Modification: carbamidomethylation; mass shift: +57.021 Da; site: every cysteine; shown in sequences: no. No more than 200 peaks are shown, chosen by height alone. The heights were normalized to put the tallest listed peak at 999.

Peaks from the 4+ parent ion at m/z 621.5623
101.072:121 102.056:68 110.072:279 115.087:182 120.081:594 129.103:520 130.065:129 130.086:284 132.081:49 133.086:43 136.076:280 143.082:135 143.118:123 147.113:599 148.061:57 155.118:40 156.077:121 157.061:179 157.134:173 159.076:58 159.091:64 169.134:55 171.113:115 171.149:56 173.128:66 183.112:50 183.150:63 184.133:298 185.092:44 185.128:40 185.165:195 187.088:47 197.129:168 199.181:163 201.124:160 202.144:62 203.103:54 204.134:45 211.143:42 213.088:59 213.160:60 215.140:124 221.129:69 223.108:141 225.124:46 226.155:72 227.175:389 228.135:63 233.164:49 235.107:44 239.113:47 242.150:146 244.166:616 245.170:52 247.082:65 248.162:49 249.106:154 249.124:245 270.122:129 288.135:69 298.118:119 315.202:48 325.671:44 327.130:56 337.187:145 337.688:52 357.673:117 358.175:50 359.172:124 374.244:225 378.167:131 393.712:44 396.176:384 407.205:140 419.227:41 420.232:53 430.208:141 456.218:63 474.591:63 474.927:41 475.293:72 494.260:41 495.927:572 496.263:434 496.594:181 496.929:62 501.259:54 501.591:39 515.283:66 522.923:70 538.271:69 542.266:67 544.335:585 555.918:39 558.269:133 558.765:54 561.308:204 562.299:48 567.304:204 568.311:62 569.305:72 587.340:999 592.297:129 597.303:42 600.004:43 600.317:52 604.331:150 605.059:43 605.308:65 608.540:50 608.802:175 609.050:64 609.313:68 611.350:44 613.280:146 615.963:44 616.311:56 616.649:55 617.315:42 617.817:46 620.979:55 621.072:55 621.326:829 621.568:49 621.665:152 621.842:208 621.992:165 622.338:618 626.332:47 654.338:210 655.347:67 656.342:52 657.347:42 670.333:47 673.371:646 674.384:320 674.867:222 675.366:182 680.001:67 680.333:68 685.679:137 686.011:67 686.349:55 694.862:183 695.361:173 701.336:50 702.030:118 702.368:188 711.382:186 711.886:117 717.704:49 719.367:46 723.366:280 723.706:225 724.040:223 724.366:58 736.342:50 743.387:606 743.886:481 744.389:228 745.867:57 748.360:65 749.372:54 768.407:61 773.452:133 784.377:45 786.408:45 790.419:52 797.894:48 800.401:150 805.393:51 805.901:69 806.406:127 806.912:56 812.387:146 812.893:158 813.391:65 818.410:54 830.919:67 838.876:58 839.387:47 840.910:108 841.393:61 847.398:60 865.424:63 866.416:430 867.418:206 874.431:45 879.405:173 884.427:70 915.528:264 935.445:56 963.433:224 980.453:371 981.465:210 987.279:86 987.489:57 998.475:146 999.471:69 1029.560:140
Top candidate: EWLRSPDNPM[+15.9949]NQRAVPFNAPK 0.90
Modified residues: oxidation on M10
Error: +1.0 ppm
Share of listed intensity explained: 39%
Bonds covered: 9 of 20
Protein match: Coiled-coil domain-containing protein 124 (CCDC124, Q96CT7)
Protein's organism: Homo sapiens
Observed mass: 2482.220 Da
Stretches of unproven order: E1-W2, L3-D7, M10-V15, P16-F17
Annotation:
- 147.113: y1+
- 244.166: y2+
- 315.202: y3+
- 673.371: y6+
- 337.187: y6++
- 694.862: y12++
- 743.387: y13++
- 495.927: y13+++
- 800.401: y14++
- 723.366: y19+++
- 884.427: b7+
- 998.475: b8+
- 685.679: b17+++
- 129.103: y1-H2O+
- 130.086: y1-NH3+
- 226.155: y2-H2O+
- 656.342: y6-NH3+
- 768.407: y14-CH4SO++
- 298.118: b2-H2O+
- 567.304: b4-H2O+
- 654.338: b5-H2O+
- 866.416: b7-H2O+
- 980.453: b8-H2O+
- 613.280: b10-NH3++
- 847.398: b14-H2O++
- 102.056: a1+
- 288.135: a2+
- 327.130: int. PDN
- 359.172: int. PFN
- 430.208: int. PFNA
- 456.218: int. RSPD
- 101.072: imm(Q)
- 120.081: imm(F)
- 159.091: imm(W)
- 245.170: y2+ isotope
- 337.688: y6++ isotope
- 496.263: y13+++ isotope
- 496.594: y13+++ 2nd isotope
- 496.929: y13+++ 3rd isotope
- 568.311: b4-H2O+ isotope
- 655.347: b5-H2O+ isotope
- 657.347: y6-NH3+ isotope
- 686.011: b17+++ isotope
- 686.349: b17+++ 2nd isotope
- 695.361: y12++ isotope
- 723.706: y19+++ isotope
- 724.040: y19+++ 2nd isotope
- 743.886: y13++ isotope
- 744.389: y13++ 2nd isotope
- 867.418: b7-H2O+ isotope
- 981.465: b8-H2O+ isotope
- 999.471: b8+ isotope

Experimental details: The material is from Homo sapiens. Recorded for this sample: method: Q Exactive, LC-MS/MS. Protease used: trypsin. Fragmentation | HCD.